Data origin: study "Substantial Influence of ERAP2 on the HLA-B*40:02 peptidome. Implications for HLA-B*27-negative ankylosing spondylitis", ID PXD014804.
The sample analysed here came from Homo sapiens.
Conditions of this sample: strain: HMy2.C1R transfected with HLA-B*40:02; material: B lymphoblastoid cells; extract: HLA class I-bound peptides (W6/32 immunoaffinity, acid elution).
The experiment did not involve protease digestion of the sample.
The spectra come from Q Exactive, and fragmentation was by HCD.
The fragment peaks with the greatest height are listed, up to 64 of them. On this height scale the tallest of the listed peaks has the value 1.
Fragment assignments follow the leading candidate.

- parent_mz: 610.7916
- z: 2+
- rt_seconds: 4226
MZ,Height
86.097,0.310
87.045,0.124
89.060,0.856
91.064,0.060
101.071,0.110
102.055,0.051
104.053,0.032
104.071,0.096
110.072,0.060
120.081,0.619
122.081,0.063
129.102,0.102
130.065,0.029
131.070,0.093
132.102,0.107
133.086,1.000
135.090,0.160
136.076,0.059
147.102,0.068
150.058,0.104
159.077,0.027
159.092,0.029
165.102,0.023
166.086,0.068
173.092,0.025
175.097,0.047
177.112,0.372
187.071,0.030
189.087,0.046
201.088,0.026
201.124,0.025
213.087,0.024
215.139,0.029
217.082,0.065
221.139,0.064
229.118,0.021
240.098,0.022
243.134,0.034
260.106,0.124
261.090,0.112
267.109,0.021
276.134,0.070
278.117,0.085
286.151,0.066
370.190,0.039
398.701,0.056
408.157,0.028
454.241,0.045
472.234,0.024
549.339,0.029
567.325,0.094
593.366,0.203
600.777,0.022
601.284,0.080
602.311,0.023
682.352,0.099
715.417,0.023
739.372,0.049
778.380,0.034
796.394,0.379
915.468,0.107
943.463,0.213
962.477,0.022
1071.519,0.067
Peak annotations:
ion	m/z
y1	150.058
y2	278.117
b2	286.151
b4	454.241
b5	567.325
b6	682.352
b7	739.372
b7++	370.190
b8	796.394
b8++	398.701
b9	943.463
b9++	472.234
b10	1071.519
y2-H2O	260.106
y2-NH3	261.090
y3-NH3	408.157
b8-H2O	778.380
a9	915.468
imm L/I	86.097
imm Q	101.071
imm E	102.055
imm M	104.053
imm F	120.081
Peptide: REPALDGGFQM
Chance of being right: 99%
Competing matches: n/a
PTMs: none
Molecular formula: C52H81N15O17S
Explained intensity: 40%
Backbone bonds with an ion: 8 of 10
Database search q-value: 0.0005
Protein: EP300-interacting inhibitor of differentiation 1 (EID1, Q9Y6B2)
Protein's organism: Homo sapiens
Residues whose order the peaks leave open: R1-E2, P3-A4